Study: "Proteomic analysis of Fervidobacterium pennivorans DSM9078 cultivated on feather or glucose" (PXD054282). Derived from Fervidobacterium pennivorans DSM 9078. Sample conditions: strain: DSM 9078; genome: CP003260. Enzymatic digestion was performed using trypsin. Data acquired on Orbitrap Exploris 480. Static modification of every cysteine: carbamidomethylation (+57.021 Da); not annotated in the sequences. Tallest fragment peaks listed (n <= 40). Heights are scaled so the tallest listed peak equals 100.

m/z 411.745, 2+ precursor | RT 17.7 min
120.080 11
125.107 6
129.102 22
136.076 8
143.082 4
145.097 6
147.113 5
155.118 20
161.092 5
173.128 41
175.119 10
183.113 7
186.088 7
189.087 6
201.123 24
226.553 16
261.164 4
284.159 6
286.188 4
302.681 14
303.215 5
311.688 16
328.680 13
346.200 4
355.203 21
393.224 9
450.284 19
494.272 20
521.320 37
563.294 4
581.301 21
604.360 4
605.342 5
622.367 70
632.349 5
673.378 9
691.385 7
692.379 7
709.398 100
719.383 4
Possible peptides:
1. LSTAFRK (confident)
Modified residues: none; Monoisotopic mass: 821.4759 Da; Intensity explained: 73%; Bonds covered: 6 of 6; From protein: Beta-glucosidase-like glycosyl hydrolase (Ferpe_0440, H9UAN7); Position in protein: 482-488; Species: Fervidobacterium pennivorans
Fragment annotation:
- 147.113: y1
- 303.215: y2
- 450.284: y3
- 521.320: y4
- 261.164: y4^2+
- 622.367: y5
- 311.688: y5^2+
- 709.398: y6
- 355.203: y6^2+
- 201.123: b2
- 129.102: y1-18
- 286.188: y2-17
- 604.360: y5-18
- 605.342: y5-17
- 302.681: y5-18^2+
- 691.385: y6-18
- 692.379: y6-17
- 346.200: y6-18^2+
- 183.113: b2-18
- 284.159: b3-18
- 173.128: a2
- 161.092: ST-28 internal
- 189.087: ST internal
- 120.080: immonium F